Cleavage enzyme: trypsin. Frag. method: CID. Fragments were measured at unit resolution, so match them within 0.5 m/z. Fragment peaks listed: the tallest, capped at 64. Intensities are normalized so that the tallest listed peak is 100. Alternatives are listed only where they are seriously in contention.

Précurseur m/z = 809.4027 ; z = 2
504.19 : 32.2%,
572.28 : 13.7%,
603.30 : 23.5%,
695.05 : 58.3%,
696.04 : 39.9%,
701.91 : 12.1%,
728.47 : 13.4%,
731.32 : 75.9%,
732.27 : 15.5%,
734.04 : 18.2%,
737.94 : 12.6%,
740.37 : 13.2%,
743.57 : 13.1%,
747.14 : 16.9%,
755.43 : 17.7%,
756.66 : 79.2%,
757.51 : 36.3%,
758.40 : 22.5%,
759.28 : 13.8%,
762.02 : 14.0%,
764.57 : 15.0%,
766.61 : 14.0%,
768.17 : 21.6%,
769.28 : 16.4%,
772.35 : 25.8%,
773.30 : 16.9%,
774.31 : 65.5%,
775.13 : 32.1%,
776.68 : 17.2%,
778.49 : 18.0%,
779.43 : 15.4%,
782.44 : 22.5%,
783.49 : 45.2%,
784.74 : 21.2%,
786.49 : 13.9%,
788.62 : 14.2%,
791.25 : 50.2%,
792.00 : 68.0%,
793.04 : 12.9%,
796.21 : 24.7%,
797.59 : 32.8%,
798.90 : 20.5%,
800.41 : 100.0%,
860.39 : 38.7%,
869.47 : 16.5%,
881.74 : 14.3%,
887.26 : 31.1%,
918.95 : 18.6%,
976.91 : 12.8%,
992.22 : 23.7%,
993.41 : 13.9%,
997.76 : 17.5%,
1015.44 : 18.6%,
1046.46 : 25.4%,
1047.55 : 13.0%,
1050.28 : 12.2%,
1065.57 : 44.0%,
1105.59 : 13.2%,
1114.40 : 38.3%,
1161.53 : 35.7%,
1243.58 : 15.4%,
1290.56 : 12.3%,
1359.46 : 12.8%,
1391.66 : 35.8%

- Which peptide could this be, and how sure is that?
  LLTEDWEGAVEDLK
Match confidence: high

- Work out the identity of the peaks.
  800.41 → precursor-H2O²⁺
731.32 → y7
860.39 → y8
1114.40 → b10
1391.66 → y12
1161.53 → y10
504.19 → y4
887.26 → b7
1046.46 → y9
603.30 → y5
1015.44 → b9
732.27 → y7 isotope
1243.58 → b11
572.28 → b5
740.37 → b6-H2O
1047.55 → y9 isotope
1290.56 → y11

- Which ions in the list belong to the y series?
  y4, y5, y7, y8, y9, y10, y11 and y12.

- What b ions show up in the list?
  b5, b7, b9, b10 and b11.

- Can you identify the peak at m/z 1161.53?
  You are looking at y10 at m/z 1161.53, which corresponds to the last 10 residues (DWEGAVEDLK), charge 1+.